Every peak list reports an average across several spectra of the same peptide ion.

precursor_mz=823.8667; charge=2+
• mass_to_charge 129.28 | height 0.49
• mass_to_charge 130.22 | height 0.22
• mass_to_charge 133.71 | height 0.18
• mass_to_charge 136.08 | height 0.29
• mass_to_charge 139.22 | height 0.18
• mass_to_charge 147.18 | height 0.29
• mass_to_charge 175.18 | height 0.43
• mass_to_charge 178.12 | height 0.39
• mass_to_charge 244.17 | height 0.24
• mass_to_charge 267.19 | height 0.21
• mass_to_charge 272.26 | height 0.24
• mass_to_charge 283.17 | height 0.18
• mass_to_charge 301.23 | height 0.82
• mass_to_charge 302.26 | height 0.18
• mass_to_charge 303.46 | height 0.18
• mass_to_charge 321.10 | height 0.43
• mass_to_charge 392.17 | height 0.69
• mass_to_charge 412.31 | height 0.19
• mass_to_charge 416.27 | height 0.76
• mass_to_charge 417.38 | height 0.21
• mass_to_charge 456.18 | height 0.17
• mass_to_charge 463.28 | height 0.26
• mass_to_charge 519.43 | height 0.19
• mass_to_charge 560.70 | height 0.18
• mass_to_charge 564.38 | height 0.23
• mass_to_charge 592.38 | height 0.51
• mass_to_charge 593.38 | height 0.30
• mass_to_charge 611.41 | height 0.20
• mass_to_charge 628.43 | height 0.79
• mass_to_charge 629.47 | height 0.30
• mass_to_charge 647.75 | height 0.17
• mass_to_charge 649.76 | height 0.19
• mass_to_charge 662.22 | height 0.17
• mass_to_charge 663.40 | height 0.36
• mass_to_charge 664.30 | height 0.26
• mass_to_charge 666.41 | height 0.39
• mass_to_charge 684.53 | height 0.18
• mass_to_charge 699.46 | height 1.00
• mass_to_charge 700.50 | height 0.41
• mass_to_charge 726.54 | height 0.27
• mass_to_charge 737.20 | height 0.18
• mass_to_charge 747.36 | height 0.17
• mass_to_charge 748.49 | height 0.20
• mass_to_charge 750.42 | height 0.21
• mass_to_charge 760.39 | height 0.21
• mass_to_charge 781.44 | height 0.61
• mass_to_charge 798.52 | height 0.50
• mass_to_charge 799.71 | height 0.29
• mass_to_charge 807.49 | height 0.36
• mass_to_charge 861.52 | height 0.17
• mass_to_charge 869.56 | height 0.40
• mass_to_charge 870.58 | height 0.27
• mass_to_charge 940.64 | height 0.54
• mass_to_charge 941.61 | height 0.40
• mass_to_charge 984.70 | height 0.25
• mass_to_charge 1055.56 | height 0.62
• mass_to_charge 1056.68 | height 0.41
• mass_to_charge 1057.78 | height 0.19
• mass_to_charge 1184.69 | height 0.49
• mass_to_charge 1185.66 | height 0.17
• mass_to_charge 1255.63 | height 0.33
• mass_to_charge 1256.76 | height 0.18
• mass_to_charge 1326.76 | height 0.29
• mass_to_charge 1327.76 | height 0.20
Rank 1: C[Carbamidomethyl]C[Carbamidomethyl]AAEDAAVAPDGLAR
Chance of being right: 0.99
Runners-up: nothing close
Theoretical neutral mass: 1645.7188 Da
Bonds covered: 11 of 15
Ions assigned: y(1) (175.18), y(4) (416.27), y(6) (628.43), y(7) (699.46), y(8) (798.52), y(9) (869.56), y(10) (940.64), y(11) (1055.56), y(12) (1184.69), y(13) (1255.63), y(14) (1326.76), b(2) (321.10), b(3) (392.17), b(4) (463.28), b(5) (592.38), y(6)-NH3 (611.41), b(7)-H2O (760.39), a(7) (750.42), y(4) iso1 (417.38), y(6) iso1 (629.47), y(7) iso1 (700.50), y(8) iso1 (799.71), y(9) iso1 (870.58), y(10) iso1 (941.61), y(11) iso1 (1056.68), y(12) iso1 (1185.66), y(13) iso1 (1256.76), y(14) iso1 (1327.76)

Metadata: Species: Zea mays. Fragment ions were generated by HCD. MS2 resolution: low (0.5 m/z tolerance).